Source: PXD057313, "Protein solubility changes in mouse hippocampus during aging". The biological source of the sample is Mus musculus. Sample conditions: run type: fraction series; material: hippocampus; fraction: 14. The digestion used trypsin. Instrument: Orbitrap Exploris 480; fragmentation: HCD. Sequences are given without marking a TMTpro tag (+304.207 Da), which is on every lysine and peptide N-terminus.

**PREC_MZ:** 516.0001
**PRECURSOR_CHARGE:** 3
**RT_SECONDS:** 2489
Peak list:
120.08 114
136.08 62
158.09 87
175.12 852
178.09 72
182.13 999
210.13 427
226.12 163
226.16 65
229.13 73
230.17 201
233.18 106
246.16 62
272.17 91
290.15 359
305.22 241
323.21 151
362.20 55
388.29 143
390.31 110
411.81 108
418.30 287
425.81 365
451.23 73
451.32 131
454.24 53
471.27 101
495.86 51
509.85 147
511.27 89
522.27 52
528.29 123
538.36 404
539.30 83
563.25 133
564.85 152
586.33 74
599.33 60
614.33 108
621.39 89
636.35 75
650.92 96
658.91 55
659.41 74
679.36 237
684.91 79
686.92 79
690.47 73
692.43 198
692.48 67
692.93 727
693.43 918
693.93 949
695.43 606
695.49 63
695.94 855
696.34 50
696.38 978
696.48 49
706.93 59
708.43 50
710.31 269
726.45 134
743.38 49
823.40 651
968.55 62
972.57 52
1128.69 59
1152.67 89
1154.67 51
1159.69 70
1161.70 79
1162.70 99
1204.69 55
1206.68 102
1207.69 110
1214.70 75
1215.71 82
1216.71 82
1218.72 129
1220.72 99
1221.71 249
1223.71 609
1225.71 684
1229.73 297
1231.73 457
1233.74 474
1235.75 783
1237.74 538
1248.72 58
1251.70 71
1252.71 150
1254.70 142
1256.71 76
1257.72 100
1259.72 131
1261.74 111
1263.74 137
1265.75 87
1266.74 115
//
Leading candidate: LKPAGPQAR
Probability: 99%
Modified residues: only the fixed ones | Chemical formula: C57[13C]14H122N16[15N]4O17 | Calculated mass: 1544.9648 Da | Precursor mass error: +8.8 ppm | Cleavages seen: 7 of 8
Annotation: y7 696.38; y1 175.12; b5^2+ 538.36; b2^2+ 425.81; b1 418.30; whole tag 305.22; y7-NH3 679.36; int. PAG 226.12; y8^2+ 564.85; b4^2+ 509.85; y5 528.29; a1 390.31; y4 471.27; b7^2+ 650.92; y5-NH3 511.27; y1-NH3 158.09; y2-NH3 229.13; int. PAGPQ 451.23; y2 246.16; y6 599.33; y8 1128.69; y4-NH3 454.24; int. PAGPQA 522.27